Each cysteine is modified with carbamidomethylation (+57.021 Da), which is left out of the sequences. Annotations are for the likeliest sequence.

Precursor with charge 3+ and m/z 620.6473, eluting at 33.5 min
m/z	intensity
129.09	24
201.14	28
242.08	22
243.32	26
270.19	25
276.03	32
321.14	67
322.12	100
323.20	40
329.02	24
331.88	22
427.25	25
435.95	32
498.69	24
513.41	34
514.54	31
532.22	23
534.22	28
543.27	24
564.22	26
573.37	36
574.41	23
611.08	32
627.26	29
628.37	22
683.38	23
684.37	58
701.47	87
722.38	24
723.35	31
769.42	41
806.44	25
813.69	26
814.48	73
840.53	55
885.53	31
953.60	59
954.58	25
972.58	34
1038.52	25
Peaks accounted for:
573.37 → y5
701.47 → y6
814.48 → y7
885.53 → y8
972.58 → y9
242.08 → b2
129.09 → y1-H2O
201.14 → y2-NH3
683.38 → y6-H2O
684.37 → y6-NH3
627.26 → b5-H2O
Sequence: LQM(+15.99)QQQDSAIQNLQAK (90%)
Modifications: oxidation on M3; Theoretical neutral mass: 1858.9207 Da; Explained intensity: 31%; Cleavages seen: 6 of 15; Observed mass: 1858.920 Da; Order not fixed by the main ion series: L1-Q2, M3-D7, N12-K16

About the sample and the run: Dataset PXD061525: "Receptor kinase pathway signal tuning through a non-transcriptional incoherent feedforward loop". Source organism: Arabidopsis thaliana. The study asks how CLE45 peptide signalling through the receptor kinase BAM3 regulates its downstream effector MAKR5 in Arabidopsis vascular development. MAKR5-GFP was immunoprecipitated from wild-type or bam3-2 backgrounds after mock or CLE45 treatment in three experiments (roots, seedlings, VISUAL-assay cotyledons). Interactors and MAKR5 phosphorylation were analysed by LC-MS/MS. The digesting enzyme was trypsin. Acquired on Orbitrap Fusion. Low-resolution MS/MS; allow 0.5 m/z on fragment masses.